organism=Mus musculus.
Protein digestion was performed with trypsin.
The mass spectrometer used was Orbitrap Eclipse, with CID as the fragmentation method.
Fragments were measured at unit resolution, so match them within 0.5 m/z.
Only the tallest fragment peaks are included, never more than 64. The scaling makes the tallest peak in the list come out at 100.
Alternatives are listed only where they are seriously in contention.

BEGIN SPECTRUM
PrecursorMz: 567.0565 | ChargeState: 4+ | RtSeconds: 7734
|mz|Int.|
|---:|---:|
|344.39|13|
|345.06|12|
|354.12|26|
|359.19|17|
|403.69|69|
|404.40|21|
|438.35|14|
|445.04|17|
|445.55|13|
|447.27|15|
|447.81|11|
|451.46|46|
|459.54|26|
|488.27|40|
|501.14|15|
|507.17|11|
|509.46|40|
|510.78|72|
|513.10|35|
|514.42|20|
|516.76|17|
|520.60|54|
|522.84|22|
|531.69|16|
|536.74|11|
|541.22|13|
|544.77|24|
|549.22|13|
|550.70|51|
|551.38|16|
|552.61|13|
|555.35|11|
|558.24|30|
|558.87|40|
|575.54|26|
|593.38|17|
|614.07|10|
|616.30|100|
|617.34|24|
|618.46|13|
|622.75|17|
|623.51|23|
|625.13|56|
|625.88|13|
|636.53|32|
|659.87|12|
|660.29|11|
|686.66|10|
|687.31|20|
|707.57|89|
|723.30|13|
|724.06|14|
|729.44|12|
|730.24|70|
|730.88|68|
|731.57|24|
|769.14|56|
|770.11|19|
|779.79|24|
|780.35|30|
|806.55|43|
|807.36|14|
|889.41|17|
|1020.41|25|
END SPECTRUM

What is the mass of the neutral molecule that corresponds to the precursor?
2264.197 Da, where the mass equals 4 times (m/z − 1.00728).

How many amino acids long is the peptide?
Number of residues: 17.

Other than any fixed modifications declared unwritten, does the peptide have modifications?
Yes, specifically a TMTpro tag on the N-terminus and carbamidomethylation on C11.

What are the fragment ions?
359.19  y_3 +ALR
488.27  y_4 +E
616.30  y_5 +Q
729.44  y_6 +I
509.46  y_8^2 +QC(cam)
558.87  y_9^2 +V
687.31  y_11^2 +QQ
730.24  y_12^2 +S
780.35  y_13^2 +V
636.53  b_3 +(tmtpro)-MLS
707.57  b_4 +A
806.55  b_5 +V
575.54  b_8^2 +SQQ
625.13  b_9^2 +V
769.14  b_11^2 +QC(cam)
889.41  y_7 or b_13^2
617.34  y_5 13C
807.36  b_5 13C

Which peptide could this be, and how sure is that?
(tmtpro)-MLSAVSQQVQC(cam)IQEALR 0.99

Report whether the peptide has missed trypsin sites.
Zero.